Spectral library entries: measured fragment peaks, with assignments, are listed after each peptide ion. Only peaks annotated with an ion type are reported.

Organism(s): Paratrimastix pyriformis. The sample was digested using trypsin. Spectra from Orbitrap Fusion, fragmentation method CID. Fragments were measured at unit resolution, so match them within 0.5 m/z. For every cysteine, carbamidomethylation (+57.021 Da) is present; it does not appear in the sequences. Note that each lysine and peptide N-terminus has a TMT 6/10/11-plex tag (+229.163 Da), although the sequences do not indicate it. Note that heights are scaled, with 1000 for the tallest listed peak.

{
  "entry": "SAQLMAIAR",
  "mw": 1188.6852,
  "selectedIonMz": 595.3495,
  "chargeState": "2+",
  "ions": [[175.2, 24, "y1"], [317.3, 25, "b1"], [360.2, 17, "a2"], [488.3, 19, "a3"], [516.3, 63, "b3"], [561.3, 40, "y5"], [586.7, 1000, "prec-H2O²⁺"], [629.4, 93, "b4"], [674.5, 46, "y6"], [760.3, 90, "b5"], [831.5, 146, "b6"], [832.6, 43, "b6 M+1"], [873.5, 61, "y8"], [944.6, 92, "b7"], [1015.6, 85, "b8"], [1016.4, 16, "b8 M+1"]]
}
Estimated probability: 99%

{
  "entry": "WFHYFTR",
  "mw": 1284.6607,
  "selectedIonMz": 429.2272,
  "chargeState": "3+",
  "ions": [[136.1, 82, "Imm-Y"], [175.2, 31, "y1"], [276.2, 88, "y2"], [293.8, 56, "y4²⁺"], [350.8, 792, "b3²⁺"], [362.3, 136, "y5²⁺"], [416.3, 49, "b1"], [417.2, 15, "b1 M+1"], [423.2, 528, "y3"], [424.2, 50, "y3 M+1"], [547.4, 24, "b6-H2O²⁺"], [563.3, 438, "b2"], [564.3, 67, "b2 M+1"], [586.4, 1000, "y4"], [700.3, 189, "b3"], [701.3, 25, "b3 M+1"], [723.4, 24, "y5"]]
}
Estimated probability: 99%

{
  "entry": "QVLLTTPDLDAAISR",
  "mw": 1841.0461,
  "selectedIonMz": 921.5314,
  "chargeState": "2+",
  "ions": [[330.3, 124, "a1"], [358.2, 541, "b1"], [429.4, 196, "a2"], [457.4, 567, "b2"], [517.3, 1000, "y5"], [518.2, 178, "y5 M+1"], [542.4, 122, "a3"], [570.4, 831, "b3"], [683.5, 448, "b4"], [745.4, 409, "y7"], [766.6, 160, "b5-H2O"], [784.7, 417, "b5"], [867.6, 429, "b6-H2O"], [885.6, 440, "b6"], [912.8, 222, "prec-H2O²⁺"], [957.5, 594, "y9"], [1058.6, 312, "y10"], [1097.7, 336, "b8"], [1159.6, 584, "y11"], [1160.8, 166, "y11 M+1"], [1272.7, 411, "y12"], [1273.7, 98, "y12 M+1"], [1325.9, 575, "b10"], [1385.9, 430, "y13"], [1396.8, 87, "b11"], [1467.9, 94, "b12"], [1484.9, 280, "y14"]]
}
Estimated probability: 99%

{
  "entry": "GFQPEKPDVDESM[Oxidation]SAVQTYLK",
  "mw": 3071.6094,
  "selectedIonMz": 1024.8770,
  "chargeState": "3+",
  "ions": [[376.2, 207, "y1"], [573.3, 255, "b6²⁺"], [652.5, 219, "y3"], [679.8, 888, "b8²⁺"], [753.5, 225, "y4"], [786.9, 1000, "b10²⁺"], [851.0, 192, "b11²⁺"], [881.5, 297, "y5"], [882.3, 165, "y5 M+1"], [968.0, 223, "b13²⁺"], [1096.8, 317, "b16²⁺"], [1138.8, 222, "y8"], [1143.2, 191, "y16²⁺"], [1160.6, 175, "b17²⁺"], [1224.6, 262, "b7-H2O"], [1256.4, 256, "y18²⁺"], [1501.9, 179, "y11"], [1503.0, 209, "y11 M+1"], [1616.9, 265, "y12"], [1716.0, 161, "y13"], [1717.0, 200, "y13 M+1"]]
}
Estimated probability: 99%

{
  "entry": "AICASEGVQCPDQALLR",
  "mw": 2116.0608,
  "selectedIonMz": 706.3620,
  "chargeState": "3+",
  "ions": [[288.3, 101, "y2"], [401.4, 61, "y3"], [406.9, 104, "y7²⁺"], [414.3, 60, "b2"], [459.9, 394, "b7²⁺"], [472.4, 70, "y4"], [486.9, 328, "y8²⁺"], [509.4, 500, "b8²⁺"], [551.0, 296, "y9²⁺"], [573.4, 116, "b9²⁺"], [629.1, 141, "y11²⁺"], [653.6, 1000, "b10²⁺"], [697.3, 67, "y6-H2O"], [698.4, 803, "y6-NH3"], [732.4, 73, "b5"], [812.4, 543, "y7"], [813.6, 304, "y7 M+1"], [852.4, 61, "y15²⁺"], [859.3, 207, "b14²⁺"], [861.4, 127, "b6"], [862.6, 66, "b6 M+1"], [915.9, 264, "b15²⁺"], [918.5, 271, "b7"], [919.6, 183, "b7 M+1"], [954.5, 149, "y8-H2O"], [955.4, 90, "y8-H2O M+1"], [972.6, 693, "y8"], [973.8, 245, "y8 M+1"], [1017.6, 195, "b8"], [1018.5, 102, "b8 M+1"], [1100.7, 169, "y9"], [1145.7, 99, "b9"], [1146.7, 78, "b9 M+1"]]
}
Estimated probability: 99%